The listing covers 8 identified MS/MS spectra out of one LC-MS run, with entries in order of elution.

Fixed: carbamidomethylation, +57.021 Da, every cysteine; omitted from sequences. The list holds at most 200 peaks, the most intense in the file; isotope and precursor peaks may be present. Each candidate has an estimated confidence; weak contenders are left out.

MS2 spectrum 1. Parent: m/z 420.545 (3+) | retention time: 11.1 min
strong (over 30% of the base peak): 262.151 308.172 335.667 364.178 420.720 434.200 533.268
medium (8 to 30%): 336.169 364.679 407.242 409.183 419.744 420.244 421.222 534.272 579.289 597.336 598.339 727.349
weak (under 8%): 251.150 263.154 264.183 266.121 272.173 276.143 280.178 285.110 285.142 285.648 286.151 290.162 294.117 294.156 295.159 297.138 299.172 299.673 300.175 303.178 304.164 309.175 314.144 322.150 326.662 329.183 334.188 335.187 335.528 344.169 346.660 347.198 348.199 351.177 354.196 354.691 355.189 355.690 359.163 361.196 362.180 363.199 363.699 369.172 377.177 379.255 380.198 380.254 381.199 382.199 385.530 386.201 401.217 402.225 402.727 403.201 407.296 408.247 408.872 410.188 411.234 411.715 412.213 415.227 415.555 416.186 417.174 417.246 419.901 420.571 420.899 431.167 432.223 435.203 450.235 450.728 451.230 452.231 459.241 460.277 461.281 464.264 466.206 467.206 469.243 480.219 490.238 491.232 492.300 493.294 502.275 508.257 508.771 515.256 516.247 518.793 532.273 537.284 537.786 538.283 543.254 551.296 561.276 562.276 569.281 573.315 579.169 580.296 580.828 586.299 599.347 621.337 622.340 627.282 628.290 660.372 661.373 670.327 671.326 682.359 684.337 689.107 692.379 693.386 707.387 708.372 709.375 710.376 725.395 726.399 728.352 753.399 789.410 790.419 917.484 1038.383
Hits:
1. DAGVQEKDLER, very likely
Cleavages seen: 9 of 10
Order taken from the database: D1-A2
Peak labels: 537.284 [y9²⁺] | 450.728 [y7-NH3²⁺] | 451.230 [y7-NH3²⁺ 13C] | 537.786 [y9²⁺ 13C] | 450.235 [y7-H2O²⁺] | 459.241 [y7²⁺] | 417.246 [y3] | 789.410 [y6] | 532.273 [y4] | 508.771 [y8²⁺] | 515.256 [y4-NH3] | 917.484 [y7] | 660.372 [y5] | 543.254 [b10²⁺] | 538.283 [y9²⁺ 13C2] | 304.164 [y2] | 386.201 [y6-H2O²⁺] | 790.419 [y6 13C] | 286.151 [y2-H2O] | 661.373 [y5 13C]
Likely interfering peptide: KEHIAIHEAGR, 3+, precursor 420.90. Ions: 303.178 [y3] | 432.223 [y4] | 569.281 [y5] | 682.359 [y6] | 753.399 [y7]

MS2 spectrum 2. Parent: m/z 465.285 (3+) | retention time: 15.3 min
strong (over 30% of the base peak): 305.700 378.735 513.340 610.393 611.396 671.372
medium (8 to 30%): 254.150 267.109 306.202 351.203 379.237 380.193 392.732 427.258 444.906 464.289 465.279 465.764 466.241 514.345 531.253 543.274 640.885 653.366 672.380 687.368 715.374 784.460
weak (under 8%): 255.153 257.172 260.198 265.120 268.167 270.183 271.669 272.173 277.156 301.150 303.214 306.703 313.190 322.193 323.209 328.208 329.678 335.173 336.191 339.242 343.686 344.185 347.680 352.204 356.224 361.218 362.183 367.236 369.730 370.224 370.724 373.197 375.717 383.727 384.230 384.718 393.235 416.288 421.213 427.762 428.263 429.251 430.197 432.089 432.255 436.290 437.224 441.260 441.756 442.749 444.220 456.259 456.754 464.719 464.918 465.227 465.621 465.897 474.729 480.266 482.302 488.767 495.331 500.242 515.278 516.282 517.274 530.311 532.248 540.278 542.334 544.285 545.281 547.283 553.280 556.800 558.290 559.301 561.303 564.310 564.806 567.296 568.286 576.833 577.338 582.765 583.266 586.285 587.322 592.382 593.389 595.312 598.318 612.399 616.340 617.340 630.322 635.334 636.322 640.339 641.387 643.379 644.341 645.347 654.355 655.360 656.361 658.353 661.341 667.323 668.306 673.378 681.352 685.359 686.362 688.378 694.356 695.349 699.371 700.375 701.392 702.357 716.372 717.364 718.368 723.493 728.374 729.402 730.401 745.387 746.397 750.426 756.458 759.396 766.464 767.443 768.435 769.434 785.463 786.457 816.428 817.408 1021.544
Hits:
1. IKKGDELPPGVIK, near certain
Cleavages seen: 8 of 12
Order taken from the database: K3-D5, G10-V11, I12-K13
Peak labels: 610.393 [y6] | 305.700 [y6²⁺] | 513.340 [y5] | 671.372 [b6] | 611.396 [y6 13C] | 306.202 [y6²⁺ 13C] | 784.460 [b7] | 254.150 [internal PGV] | 392.732 [b7²⁺] | 514.345 [y5 13C] | 672.380 [b6 13C] | 653.366 [b6-H2O] | 351.203 [internal PPGV] | 640.885 [y12²⁺] | 464.289 [internal PPGVI] | 260.198 [y2] | 367.236 [internal PGVI] | 785.463 [b7 13C] | 441.260 [b8²⁺] | 641.387 [y12²⁺ 13C] | 383.727 [b7-H2O²⁺] | 612.399 [y6 13C2] | 336.191 [b6²⁺] | 271.669 [b5²⁺] | 416.288 [y4] | 393.235 [b7²⁺ 13C] | 306.703 [y6²⁺ 13C2] | 673.378 [b6 13C2] | 257.172 [y5²⁺] | 756.458 [a7] | 384.230 [b7-H2O²⁺ 13C] | 255.153 [internal PGV 13C] | 430.197 [internal KGDE] | 542.334 [b5] | 643.379 [a6] | 352.204 [internal PPGV 13C] | 301.150 [internal KGD] | 432.255 [b8-H2O²⁺] | 272.173 [b5²⁺ 13C] | 576.833 [y11²⁺] | 270.183 [internal GVI]

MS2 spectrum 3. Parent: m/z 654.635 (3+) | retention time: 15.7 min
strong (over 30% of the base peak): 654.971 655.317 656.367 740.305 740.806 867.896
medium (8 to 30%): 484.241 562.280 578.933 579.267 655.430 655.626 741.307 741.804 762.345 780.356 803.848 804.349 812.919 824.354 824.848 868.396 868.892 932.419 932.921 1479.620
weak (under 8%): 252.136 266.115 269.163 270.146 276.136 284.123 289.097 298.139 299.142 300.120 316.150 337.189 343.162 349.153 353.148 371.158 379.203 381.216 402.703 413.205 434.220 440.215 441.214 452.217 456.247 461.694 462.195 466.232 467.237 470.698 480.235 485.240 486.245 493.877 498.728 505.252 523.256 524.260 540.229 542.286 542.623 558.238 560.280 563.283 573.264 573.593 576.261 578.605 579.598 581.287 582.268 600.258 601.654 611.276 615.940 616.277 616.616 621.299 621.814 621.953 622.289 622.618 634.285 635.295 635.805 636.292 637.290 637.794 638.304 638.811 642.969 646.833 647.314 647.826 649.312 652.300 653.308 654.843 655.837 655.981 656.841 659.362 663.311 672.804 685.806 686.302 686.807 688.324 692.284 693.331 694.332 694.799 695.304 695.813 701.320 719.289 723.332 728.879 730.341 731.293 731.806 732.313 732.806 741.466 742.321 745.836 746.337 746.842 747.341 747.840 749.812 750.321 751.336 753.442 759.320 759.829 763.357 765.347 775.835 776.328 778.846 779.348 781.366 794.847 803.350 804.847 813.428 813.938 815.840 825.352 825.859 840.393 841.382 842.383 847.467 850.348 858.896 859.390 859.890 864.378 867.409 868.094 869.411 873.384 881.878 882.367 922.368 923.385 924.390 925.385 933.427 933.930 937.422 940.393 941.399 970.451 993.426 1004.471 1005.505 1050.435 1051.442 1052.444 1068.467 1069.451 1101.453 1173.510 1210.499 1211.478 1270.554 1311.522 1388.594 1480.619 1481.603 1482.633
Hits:
1. VEKDTDRDYFMGASEAK, very likely
Cleavages seen: 10 of 16
Order taken from the database: V1-E2, R7-Y9, S14-K17
Peak labels: 562.280 [y6] | 695.304 [y12²⁺] | 803.350 [y14²⁺] | 923.385 [y16-NH3²⁺] | 693.331 [y7] | 563.283 [y6 13C] | 505.252 [y5] | 694.332 [y7 13C] | 867.409 [y15²⁺] | 858.896 [y15-NH3²⁺] | 840.393 [y8] | 794.847 [y14-NH3²⁺] | 1101.453 [y10-NH3] | 692.284 [b11-NH3²⁺] | 864.378 [b15-NH3²⁺] | 434.220 [y4] | 745.836 [y13²⁺] | 688.324 [b6]

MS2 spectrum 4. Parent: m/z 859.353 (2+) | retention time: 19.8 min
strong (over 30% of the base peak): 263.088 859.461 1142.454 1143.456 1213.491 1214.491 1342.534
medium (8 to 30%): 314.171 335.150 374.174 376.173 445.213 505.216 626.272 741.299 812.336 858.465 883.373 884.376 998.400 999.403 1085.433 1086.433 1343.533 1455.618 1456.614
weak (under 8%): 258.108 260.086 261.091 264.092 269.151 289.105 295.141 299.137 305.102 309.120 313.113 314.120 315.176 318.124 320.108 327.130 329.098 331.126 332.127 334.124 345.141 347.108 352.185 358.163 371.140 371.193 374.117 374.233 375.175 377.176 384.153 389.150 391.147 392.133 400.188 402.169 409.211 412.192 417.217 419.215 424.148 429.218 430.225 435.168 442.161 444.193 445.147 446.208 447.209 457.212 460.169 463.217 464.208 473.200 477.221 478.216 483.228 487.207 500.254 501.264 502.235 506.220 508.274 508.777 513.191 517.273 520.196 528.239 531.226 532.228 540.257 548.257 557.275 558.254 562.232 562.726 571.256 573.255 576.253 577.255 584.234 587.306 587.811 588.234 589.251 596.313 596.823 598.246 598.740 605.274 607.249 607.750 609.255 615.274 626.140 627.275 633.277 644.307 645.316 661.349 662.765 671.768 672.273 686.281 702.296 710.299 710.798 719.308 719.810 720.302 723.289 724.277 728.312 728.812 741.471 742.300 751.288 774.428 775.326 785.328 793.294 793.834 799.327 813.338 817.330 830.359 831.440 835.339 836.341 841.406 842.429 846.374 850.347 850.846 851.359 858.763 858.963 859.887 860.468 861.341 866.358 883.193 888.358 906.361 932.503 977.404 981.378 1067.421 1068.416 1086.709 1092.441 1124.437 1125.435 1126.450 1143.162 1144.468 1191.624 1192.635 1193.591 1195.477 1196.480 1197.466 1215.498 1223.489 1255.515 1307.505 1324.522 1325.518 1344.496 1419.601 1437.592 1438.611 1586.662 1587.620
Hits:
1. MMLEAGSDAADYQCR, near certain
Cleavages seen: 12 of 14
Order taken from the database: Y12-Q13, C14-R15
Peak labels: 1142.454 [y10] | 1213.491 [y11] | 263.088 [b2] | 1342.534 [y12] | 1143.456 [y10 13C] | 1214.491 [y11 13C] | 1085.433 [y9] | 883.373 [y7] | 376.173 [b3] | 626.272 [y4] | 812.336 [y6] | 998.400 [y8] | 1343.533 [y12 13C] | 741.299 [y5] | 1455.618 [y13] | 314.171 [internal LEA] | 505.216 [b4] | 1456.614 [y13 13C] | 374.174 [internal MLE] | 1086.433 [y9 13C] | 445.213 [internal MLEA] | 884.376 [y7 13C] | 335.150 [y2] | 999.403 [y8 13C] | 1324.522 [y12-H2O] | 813.338 [y6 13C] | 607.249 [y11²⁺] | 742.300 [y5 13C] | 264.092 [b2 13C] | 728.312 [y13²⁺] | 1325.518 [y12-H2O 13C] | 477.221 [a4] | 1195.477 [y11-H2O] | 627.275 [y4 13C] | 576.253 [b5] | 1124.437 [y10-H2O] | 719.308 [y13-H2O²⁺] | 377.176 [b3 13C] | 1125.435 [y10-H2O 13C] | 850.347 [precursor-H2O²⁺] | 1196.480 [y11-H2O 13C] | 548.257 [a5] | 728.812 [y13²⁺ 13C] | 598.246 [y11-H2O²⁺] | 850.846 [precursor-H2O²⁺ 13C] | 835.339 [b8] | 671.768 [y12²⁺] | 506.220 [b4 13C] | 633.277 [b6] | 331.126 [internal AGSD] | 719.810 [y13-H2O²⁺ 13C] | 1215.498 [y11 13C2] | 358.163 [b3-H2O] | 1586.662 [y14] | 1144.468 [y10 13C2] | 607.750 [y11²⁺ 13C] | 487.207 [b4-H2O] | 702.296 [b7-H2O] | 817.330 [b8-H2O] | 318.124 [y2-NH3] | 720.302 [b7] | 888.358 [b9-H2O] | 672.273 [y12²⁺ 13C] | 598.740 [y11-NH3²⁺] | 371.193 [internal LEAG] | 1067.421 [y9-H2O] | 981.378 [y8-NH3] | 375.175 [internal MLE 13C] | 577.255 [b5 13C] | 723.289 [y5-H2O] | 1092.441 [b11] | 315.176 [internal LEA 13C] | 1068.416 [y9-H2O 13C] | 662.765 [y12-H2O²⁺] | 724.277 [y5-NH3] | 836.341 [b8 13C] | 345.141 [internal EAGS] | 258.108 [internal EAG] | 793.834 [y14²⁺] | 562.726 [y10-H2O²⁺] | 260.086 [internal GSD] | 977.404 [b10]

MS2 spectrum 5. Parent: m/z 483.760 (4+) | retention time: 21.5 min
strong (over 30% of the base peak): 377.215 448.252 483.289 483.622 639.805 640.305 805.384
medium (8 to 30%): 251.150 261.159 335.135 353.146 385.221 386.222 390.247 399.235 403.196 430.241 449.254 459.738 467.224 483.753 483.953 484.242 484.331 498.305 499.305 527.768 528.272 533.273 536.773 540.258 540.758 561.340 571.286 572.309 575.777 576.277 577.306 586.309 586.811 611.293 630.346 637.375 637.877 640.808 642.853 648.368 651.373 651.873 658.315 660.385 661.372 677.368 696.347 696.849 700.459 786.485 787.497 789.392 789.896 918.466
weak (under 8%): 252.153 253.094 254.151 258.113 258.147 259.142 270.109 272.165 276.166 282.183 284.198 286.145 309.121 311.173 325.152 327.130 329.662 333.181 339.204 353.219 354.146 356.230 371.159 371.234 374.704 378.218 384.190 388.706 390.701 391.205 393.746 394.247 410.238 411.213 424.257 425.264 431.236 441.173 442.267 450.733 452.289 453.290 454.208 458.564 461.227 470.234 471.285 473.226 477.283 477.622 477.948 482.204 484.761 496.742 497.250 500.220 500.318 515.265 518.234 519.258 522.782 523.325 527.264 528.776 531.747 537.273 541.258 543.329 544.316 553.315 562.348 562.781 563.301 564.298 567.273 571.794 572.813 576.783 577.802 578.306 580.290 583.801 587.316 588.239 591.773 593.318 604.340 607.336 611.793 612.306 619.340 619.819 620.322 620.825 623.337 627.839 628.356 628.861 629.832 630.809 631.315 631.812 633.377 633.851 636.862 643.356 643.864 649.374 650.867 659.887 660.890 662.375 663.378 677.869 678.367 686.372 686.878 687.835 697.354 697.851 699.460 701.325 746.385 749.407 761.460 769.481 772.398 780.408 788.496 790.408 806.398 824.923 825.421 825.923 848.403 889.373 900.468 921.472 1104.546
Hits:
1. LAVASVLGAASSERDDSKR, near certain
Cleavages seen: 11 of 18
Order taken from the database: L1-V3, S12-E13, R14-D16, S17-R19
Peak labels: 639.805 [y12²⁺] | 640.305 [y12²⁺ 13C] | 575.777 [y10²⁺] | 696.347 [y13²⁺] | 540.258 [y9²⁺] | 696.849 [y13²⁺ 13C] | 640.808 [y12²⁺ 13C2] | 611.293 [y11²⁺] | 576.277 [y10²⁺ 13C] | 540.758 [y9²⁺ 13C] | 789.392 [y15²⁺] | 390.247 [y3] | 789.896 [y15²⁺ 13C] | 825.421 [y16²⁺ 13C] | 611.793 [y11²⁺ 13C] | 424.257 [b5-H2O] | 523.325 [b6-H2O] | 258.147 [internal VAS] | 284.198 [b3] | 697.354 [y13²⁺ 13C2] | 442.267 [b5] | 824.923 [y16²⁺] | 576.783 [y10²⁺ 13C2] | 496.742 [y8²⁺] | 825.923 [y16²⁺ 13C2] | 388.706 [y6²⁺] | 541.258 [y9²⁺ 13C2] | 806.398 [b17-H2O²⁺] | 384.190 [y10³⁺] | 687.835 [y13-NH3²⁺] | 531.747 [y9-NH3²⁺] | 697.851 [y13²⁺ 13C3]
Likely interfering peptide: HLTYKEQTAVLSIATTR, 4+, precursor 483.77. Ions: 251.150 [b2] | 276.166 [y2] | 377.215 [y3] | 448.252 [y4] | 515.265 [b4] | 561.340 [y5] | 643.356 [b5] | 648.368 [y6] | 772.398 [b6]

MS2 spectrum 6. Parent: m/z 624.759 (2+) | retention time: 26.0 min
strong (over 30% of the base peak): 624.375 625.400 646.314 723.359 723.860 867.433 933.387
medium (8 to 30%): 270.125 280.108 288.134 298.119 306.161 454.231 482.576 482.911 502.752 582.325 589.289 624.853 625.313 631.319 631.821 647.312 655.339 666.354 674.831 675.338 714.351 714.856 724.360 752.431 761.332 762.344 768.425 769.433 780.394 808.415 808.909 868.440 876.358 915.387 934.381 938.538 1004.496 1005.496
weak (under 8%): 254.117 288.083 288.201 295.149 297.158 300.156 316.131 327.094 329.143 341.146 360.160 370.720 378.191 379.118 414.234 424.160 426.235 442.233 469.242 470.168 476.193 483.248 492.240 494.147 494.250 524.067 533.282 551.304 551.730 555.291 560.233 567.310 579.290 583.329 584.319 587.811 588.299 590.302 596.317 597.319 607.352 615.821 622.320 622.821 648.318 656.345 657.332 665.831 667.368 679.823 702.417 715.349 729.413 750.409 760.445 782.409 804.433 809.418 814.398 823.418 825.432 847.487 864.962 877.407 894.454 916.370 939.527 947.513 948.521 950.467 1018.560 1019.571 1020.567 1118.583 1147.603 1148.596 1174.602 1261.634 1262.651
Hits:
1. EWGDDGPWMR, near certain
Cleavages seen: 8 of 9
Order taken from the database: M9-R10
Peak labels: 933.387 [y8] | 646.314 [y5] | 298.119 [b2-H2O] | 761.332 [y6] | 288.134 [a2] | 589.289 [y4] | 306.161 [y2] | 876.358 [y7] | 647.312 [y5 13C] | 915.387 [y8-H2O] | 492.240 [y3] | 470.168 [b4-H2O] | 288.083 [internal GDD] | 648.318 [y5 13C2] | 916.370 [y8-NH3] | 316.131 [b2] | 560.233 [y9²⁺] | 551.730 [y9-NH3²⁺]
Likely interfering peptide: SVKPGDALIGLPSSGLHSNGYSLAR, 4+, precursor 624.84. Ions: 655.339 [b7] | 666.354 [y6] | 768.425 [b8] | 780.394 [y7] | 867.433 [y8] | 1004.496 [y9] | 1174.602 [y11] | 1261.634 [y12]

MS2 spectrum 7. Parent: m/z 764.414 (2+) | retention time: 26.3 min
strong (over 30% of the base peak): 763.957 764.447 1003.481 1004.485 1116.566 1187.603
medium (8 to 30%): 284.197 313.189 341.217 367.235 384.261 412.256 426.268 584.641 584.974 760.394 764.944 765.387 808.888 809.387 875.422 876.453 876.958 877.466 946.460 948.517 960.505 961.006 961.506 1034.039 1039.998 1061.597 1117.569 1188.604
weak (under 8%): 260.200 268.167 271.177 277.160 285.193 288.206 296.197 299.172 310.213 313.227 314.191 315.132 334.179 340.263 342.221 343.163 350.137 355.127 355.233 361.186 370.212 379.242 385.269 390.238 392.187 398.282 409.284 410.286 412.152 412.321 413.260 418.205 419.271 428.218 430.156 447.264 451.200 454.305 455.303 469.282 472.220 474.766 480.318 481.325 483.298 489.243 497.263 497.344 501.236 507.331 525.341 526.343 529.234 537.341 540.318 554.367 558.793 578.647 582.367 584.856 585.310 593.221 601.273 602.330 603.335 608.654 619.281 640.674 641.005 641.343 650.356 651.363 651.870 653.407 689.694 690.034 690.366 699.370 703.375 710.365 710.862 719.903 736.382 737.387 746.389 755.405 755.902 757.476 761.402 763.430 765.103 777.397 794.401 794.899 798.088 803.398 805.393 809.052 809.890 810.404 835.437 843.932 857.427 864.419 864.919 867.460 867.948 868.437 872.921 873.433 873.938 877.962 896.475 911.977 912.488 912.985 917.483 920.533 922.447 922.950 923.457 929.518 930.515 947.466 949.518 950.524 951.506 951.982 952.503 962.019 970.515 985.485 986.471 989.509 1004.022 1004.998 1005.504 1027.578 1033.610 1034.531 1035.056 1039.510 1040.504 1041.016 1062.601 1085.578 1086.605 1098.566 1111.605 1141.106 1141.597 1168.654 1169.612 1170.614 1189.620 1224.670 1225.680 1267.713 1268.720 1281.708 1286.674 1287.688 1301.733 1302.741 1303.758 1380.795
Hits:
1. GALVALGADGTLAGDAR, very likely
Cleavages seen: 12 of 16
Order taken from the database: G1-L3, D15-R17
Peak labels: 1003.481 [y11] | 1187.603 [y13] | 1116.566 [y12] | 1004.485 [y11 13C] | 760.394 [y8] | 412.256 [b5] | 946.460 [y10] | 875.422 [y9] | 313.189 [internal ALGA] | 1188.604 [y13 13C] | 1117.569 [y12 13C] | 341.217 [b4] | 384.261 [a5] | 284.197 [internal ALV] | 947.466 [y10 13C] | 489.243 [y5] | 525.341 [b6] | 497.344 [a6] | 761.402 [y8 13C] | 418.205 [y4] | 602.330 [y6] | 1286.674 [y14] | 703.375 [y7] | 413.260 [b5 13C] | 1287.688 [y14 13C] | 582.367 [b7] | 558.793 [y12²⁺] | 755.405 [precursor-H2O²⁺] | 314.191 [internal ALGA 13C] | 315.132 [internal AGDA] | 526.343 [b6 13C] | 355.233 [internal ALVA] | 472.220 [y5-NH3] | 554.367 [a7] | 603.335 [y6 13C] | 755.902 [precursor-H2O²⁺ 13C] | 361.186 [y3] | 342.221 [b4 13C] | 1098.566 [y12-H2O] | 507.331 [b6-H2O]

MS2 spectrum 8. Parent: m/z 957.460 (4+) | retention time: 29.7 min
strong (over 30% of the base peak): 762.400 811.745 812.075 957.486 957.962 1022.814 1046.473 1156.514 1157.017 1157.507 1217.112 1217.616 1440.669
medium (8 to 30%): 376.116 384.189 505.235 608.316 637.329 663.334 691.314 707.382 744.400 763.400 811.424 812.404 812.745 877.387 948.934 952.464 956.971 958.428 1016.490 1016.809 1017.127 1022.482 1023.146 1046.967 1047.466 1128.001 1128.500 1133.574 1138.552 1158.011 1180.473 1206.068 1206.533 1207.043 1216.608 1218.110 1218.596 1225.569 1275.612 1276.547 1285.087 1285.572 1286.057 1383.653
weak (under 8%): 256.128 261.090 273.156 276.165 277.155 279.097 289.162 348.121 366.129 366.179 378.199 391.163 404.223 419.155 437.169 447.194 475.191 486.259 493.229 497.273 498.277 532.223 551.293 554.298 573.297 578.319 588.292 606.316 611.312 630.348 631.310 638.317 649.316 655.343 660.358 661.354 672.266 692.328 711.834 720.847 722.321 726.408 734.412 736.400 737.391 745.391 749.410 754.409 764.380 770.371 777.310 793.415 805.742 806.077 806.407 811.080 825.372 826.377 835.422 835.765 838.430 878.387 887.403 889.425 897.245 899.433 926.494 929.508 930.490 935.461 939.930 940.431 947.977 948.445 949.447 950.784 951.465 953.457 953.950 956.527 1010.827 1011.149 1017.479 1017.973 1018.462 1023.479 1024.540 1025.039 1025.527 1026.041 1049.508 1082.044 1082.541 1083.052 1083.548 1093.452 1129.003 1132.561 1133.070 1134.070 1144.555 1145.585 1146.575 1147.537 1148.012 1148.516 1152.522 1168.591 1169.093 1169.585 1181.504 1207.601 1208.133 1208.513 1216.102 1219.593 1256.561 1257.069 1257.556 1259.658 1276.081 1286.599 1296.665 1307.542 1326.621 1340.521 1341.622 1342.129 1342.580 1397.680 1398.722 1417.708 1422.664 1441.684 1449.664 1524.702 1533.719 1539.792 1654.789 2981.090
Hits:
1. YLTDLGVPASQLGTVGYGETRPVNSASSEDAWSENR, near certain
Cleavages seen: 19 of 35
Order taken from the database: Y1-L2, P8-A9, S10-Q11, T14-V15, G18-A26, S28-E29, D30-A31, S33-E34, N35-R36
Peak labels: 1157.017 [y21²⁺ 13C] | 1156.514 [y21²⁺] | 762.400 [b7] | 1046.473 [y19²⁺] | 1022.814 [y29³⁺ 13C] | 1440.669 [y27-NH3²⁺] | 1285.087 [y24²⁺] | 1023.146 [y29³⁺ 13C2] | 1046.967 [y19²⁺ 13C] | 1022.482 [y29³⁺] | 1128.001 [y20²⁺] | 1128.500 [y20²⁺ 13C] | 763.400 [b7 13C] | 505.235 [y4] | 1047.466 [y19²⁺ 13C2] | 691.314 [y5] | 744.400 [b7-H2O] | 877.387 [y7] | 1180.473 [y10] | 384.189 [internal PASQ] | 663.334 [b6] | 1145.585 [b11] | 1276.081 [y24-H2O²⁺] | 1129.003 [y20²⁺ 13C2] | 1023.479 [y29³⁺ 13C3] | 1342.129 [y25²⁺ 13C] | 493.229 [b4] | 734.412 [a7] | 1257.069 [y23²⁺ 13C] | 606.316 [b5] | 497.273 [internal PASQL] | 277.155 [b2] | 1341.622 [y25²⁺] | 1256.561 [y23²⁺] | 1093.452 [y9] | 1148.012 [y21-NH3²⁺] | 1148.516 [y21-NH3²⁺ 13C] | 578.319 [a5] | 289.162 [y2] | 1398.722 [b14-H2O] | 554.298 [internal PASQLG] | 878.387 [y7 13C] | 930.490 [b9] | 256.128 [internal PAS] | 378.199 [b3] | 498.277 [internal PASQL 13C]
Likely interfering peptide: MEDVGGTSWNMVGFQTR, 2+, precursor 957.93. Ions: 261.090 [b2] | 276.165 [y2] | 376.116 [b3] | 404.223 [y3] | 551.293 [y4] | 608.316 [y5] | 707.382 [y6] | 777.310 [b8] | 952.464 [y8] | 1138.552 [y9] | 1307.542 [b12] | 1326.621 [y11] | 1383.653 [y12]

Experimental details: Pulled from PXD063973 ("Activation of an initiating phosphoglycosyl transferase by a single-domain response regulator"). The biological material was derived from Myxococcus xanthus DK 1622. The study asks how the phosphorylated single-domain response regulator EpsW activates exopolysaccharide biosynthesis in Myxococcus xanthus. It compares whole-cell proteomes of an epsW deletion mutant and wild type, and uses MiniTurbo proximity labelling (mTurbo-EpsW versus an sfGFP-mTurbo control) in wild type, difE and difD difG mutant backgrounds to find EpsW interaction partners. Experimental condition: strain: DK1622 background; material: cells. Protein digestion was performed with trypsin. The spectra come from Orbitrap Exploris 480, and fragmentation was by HCD.